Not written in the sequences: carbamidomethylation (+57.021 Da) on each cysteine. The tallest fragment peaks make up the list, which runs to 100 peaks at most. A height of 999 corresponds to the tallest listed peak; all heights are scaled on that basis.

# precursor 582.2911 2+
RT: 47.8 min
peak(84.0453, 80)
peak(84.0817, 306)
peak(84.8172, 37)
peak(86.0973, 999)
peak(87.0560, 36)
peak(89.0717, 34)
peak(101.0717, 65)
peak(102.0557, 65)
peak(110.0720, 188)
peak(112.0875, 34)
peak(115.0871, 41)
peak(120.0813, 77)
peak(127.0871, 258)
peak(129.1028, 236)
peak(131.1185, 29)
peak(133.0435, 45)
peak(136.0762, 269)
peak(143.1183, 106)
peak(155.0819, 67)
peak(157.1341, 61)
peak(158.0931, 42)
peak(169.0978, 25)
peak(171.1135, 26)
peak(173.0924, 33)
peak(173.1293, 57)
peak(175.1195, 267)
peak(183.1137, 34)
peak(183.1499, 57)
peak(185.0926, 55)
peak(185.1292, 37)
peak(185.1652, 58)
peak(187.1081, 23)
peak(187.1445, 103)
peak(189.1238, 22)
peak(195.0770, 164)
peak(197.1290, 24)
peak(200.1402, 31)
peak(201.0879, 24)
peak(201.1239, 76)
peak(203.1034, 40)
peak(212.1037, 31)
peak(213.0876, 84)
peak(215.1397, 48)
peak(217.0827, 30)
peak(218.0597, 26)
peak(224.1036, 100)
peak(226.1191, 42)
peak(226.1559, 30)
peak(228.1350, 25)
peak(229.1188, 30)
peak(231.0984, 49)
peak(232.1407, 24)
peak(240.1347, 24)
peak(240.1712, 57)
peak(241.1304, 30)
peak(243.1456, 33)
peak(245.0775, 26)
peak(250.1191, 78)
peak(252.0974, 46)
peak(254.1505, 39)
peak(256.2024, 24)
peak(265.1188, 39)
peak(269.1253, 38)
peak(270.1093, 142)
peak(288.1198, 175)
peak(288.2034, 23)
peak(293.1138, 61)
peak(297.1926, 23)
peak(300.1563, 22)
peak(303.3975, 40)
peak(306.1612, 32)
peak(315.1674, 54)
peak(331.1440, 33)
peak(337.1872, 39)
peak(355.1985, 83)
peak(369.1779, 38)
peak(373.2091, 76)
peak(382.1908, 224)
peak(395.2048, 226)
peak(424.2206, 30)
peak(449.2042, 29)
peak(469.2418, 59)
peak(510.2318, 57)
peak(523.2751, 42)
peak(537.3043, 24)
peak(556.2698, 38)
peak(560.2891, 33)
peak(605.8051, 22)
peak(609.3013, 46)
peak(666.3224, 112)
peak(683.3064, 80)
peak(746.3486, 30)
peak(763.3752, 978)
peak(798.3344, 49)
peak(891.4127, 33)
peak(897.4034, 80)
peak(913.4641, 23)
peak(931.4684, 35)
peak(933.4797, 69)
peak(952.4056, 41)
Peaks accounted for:
y(1)+ 175.1195
y(2)+ 232.1407
y(3)+ 395.2048
y(4)+ 510.2318
y(5)+ 609.3013
y(6)+ 666.3224
y(7)+ 763.3752
y(7)++ 382.1908
y(9)+ 933.4797
b(2)+ 231.0984
b(3)+ 288.1198
y(1)-NH3+ 158.0931
y(7)-NH3+ 746.3486
b(2)-H2O+ 213.0876
b(3)-H2O+ 270.1093
a(1)+ 102.0557
a(2)+ 203.1034
PG-CO internal 127.0871
GL-CO internal 143.1183
PG internal 155.0819
GL internal 171.1135
PGV internal 254.1505
PGVD internal 369.1779
immonium E-H2O 84.0453
immonium L/I 86.0973
immonium R-NH3 112.0875
immonium Y 136.0762
Top candidate: ETGLPGVDYGR
Estimated probability: 99%
Molecular formula: C50H78N14O18
Calculated mass: 1162.5619 Da
Cleavages seen: 9 of 10
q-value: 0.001
Specificity: one end was not made by the enzyme

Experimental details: Taxonomy: Methanococcus maripaludis. Recorded for this sample: strain: JJ (DSM 2067); genome: CP026606; material: cells; medium: McSe medium. The digestion used trypsin. Fragmentation by HCD; spectra measured on Q Exactive.